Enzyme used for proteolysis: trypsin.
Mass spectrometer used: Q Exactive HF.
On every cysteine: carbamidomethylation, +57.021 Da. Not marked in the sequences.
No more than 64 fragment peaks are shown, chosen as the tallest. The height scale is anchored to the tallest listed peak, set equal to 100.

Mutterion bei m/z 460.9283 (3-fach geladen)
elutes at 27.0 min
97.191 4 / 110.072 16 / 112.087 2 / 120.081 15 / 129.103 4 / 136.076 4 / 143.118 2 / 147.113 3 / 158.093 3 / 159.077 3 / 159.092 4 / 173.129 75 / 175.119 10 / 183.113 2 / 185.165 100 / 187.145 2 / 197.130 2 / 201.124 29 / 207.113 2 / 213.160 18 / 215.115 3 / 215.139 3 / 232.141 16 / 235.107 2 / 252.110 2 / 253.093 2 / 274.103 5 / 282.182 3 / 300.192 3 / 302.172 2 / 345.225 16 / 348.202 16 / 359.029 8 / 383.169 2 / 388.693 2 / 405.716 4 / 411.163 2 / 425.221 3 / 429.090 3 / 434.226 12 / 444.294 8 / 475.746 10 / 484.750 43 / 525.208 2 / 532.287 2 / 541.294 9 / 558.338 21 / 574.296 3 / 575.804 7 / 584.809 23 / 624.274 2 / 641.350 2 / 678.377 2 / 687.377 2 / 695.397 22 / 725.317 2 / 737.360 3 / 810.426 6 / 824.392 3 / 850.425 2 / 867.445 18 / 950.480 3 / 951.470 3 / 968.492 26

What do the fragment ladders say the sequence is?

Precursor m/z 460.9283 at 3+ works out to 1379.763 Da neutral mass.

Series: y; read from: C-terminus; start: water plus a proton (19.018):
y1 175.119: +156.101 = R
y2 232.141: +57.022 = G
y3 345.225: +113.084 = L/I
y4 444.294: +99.069 = V
y5 558.338: +114.044 = N
y6 695.397: +137.059 = H
y7 810.426: +115.029 = D
y8 867.445: +57.019 = G
y9 968.492: +101.047 = T
Delta mass, final y ion to intact peptide (MH+): 412.28 = an open gap

b ladder from the N-terminus, baseline proton = 1.007:
b2 213.160: +212.153 = a gap that could be L/I + V
b3 300.192: +87.032 = S

Between the cleavages of b 300.192 and y 968.492, by the precursor mass: 113.09 = L/I

Partial sequence: [212.153]SLTGDHNVLGR. L stands for leucine or isoleucine, which have the same mass.

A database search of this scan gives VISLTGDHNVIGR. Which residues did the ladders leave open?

212.153 Da is VI, whose residues add up to 212.152.
Whole peptide: calculated 1379.752 Da, measured 1379.763.

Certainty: 99%
Ion assignments: {"a2": 185.17, "internal IS-CO": 173.13, "y9²⁺": 484.75, "internal IS": 201.12, "y9": 968.49, "y11²⁺": 584.81, "y6": 695.40, "y5": 558.34, "y8": 867.45, "b2": 213.16, "y3": 345.23, "y6²⁺": 348.20, "y2": 232.14, "H immonium": 110.07, "y8²⁺": 434.23, "y1": 175.12, "y9-H2O²⁺": 475.75, "y10²⁺": 541.29, "y4": 444.29, "y11-H2O²⁺": 575.80, "y7": 810.43, "internal TGD": 274.10, "y7²⁺": 405.72, "internal TG": 159.08, "y1-NH3": 158.09, "y2-NH3": 215.12, "y8-H2O²⁺": 425.22, "y9-H2O": 950.48, "internal LT": 215.14, "y9-NH3": 951.47, "b3-H2O": 282.18, "b3": 300.19, "internal LT-CO": 187.15, "y10-H2O²⁺": 532.29, "internal SLT": 302.17, "internal TGDH": 411.16, "internal IS-H2O": 183.11, "R-NH3 immonium": 112.09, "internal DH": 253.09, "internal HN": 252.11, "y8-NH3": 850.43, "internal LT-H2O": 197.13, "y12²⁺": 641.35}